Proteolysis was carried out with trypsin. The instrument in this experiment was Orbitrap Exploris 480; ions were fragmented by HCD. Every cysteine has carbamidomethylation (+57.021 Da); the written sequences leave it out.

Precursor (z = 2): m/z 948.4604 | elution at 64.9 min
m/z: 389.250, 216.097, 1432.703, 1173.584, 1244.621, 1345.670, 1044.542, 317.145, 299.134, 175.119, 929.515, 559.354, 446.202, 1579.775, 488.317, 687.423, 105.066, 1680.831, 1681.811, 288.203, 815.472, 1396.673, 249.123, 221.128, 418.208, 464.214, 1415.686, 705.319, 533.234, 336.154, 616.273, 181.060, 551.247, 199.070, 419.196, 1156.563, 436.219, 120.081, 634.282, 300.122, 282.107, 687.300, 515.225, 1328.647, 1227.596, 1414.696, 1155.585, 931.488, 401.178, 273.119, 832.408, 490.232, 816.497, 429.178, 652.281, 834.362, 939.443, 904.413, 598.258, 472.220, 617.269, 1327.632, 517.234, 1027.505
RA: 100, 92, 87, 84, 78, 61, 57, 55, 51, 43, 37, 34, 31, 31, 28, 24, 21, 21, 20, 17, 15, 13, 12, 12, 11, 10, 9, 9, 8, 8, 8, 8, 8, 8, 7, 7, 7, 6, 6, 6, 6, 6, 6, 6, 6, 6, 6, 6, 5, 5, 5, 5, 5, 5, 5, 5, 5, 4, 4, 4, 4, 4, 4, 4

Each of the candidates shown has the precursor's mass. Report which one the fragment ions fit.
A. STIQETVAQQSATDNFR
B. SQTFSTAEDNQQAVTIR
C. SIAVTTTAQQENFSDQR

B, sequence SQTFSTAEDNQQAVTIR.

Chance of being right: 0.99
Interpreted peaks:
* 389.250 = y3
* 216.097 = b2
* 1432.703 = y13
* 1173.584 = y10
* 1244.621 = y11
* 1345.670 = y12
* 1044.542 = y9
* 317.145 = b3
* 299.134 = b3-H2O
* 175.119 = y1
* 929.515 = y8
* 559.354 = y5
* 446.202 = b4-H2O
* 1579.775 = y14
* 488.317 = y4
* 1680.831 = y15
* 288.203 = y2
* 815.472 = y7
* 249.123 = internal TF
* 221.128 = internal TF-CO
* 464.214 = b4
* 1415.686 = y13-NH3
* 705.319 = b7-H2O
* 533.234 = b5-H2O
* 336.154 = internal TFS
* 551.247 = b5
* 199.070 = b2-NH3
* 1156.563 = y10-NH3
* 436.219 = a4
* 120.081 = Imm-F
* 634.282 = b6-H2O
* 300.122 = b3-NH3
* 1328.647 = y12-NH3
* 1227.596 = y11-NH3
* 1414.696 = y13-H2O
* 834.362 = b8-H2O
* 939.443 = parent-H2O++